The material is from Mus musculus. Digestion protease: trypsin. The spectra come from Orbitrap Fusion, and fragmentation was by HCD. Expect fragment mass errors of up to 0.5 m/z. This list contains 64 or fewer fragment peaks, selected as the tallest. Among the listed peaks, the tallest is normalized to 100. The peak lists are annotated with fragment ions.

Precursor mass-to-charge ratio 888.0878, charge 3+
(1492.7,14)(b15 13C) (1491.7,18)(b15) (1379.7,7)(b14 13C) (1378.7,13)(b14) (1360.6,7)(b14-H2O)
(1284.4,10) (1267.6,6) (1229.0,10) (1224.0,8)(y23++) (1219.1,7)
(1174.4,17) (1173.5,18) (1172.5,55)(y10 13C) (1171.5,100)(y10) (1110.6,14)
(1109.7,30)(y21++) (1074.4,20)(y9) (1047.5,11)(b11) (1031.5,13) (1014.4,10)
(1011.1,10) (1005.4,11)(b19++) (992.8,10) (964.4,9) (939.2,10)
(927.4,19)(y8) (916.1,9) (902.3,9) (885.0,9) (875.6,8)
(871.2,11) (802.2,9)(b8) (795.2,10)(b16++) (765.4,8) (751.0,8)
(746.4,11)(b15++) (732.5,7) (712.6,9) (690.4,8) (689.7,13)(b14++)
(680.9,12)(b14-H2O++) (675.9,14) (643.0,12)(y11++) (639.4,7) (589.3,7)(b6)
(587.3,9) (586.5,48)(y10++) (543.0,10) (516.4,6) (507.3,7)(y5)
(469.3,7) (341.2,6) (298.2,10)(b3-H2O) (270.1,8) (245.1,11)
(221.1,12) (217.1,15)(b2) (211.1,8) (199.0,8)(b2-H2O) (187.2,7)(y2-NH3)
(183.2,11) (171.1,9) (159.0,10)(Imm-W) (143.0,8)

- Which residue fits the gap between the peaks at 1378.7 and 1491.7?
  The residue mass of leucine or isoleucine (L/I) is 113.1, which matches the gap of 113.0.

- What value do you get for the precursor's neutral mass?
  Result 2661.242 Da; calc: (m/z − 1.00728) × 3.

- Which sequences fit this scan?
    ESVEGSGRTGSSPFLPFSWFTDSGK: 99%

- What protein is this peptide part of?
  Sterile alpha motif domain-containing protein 14 (Samd14, Q8K070), residues 222 to 246.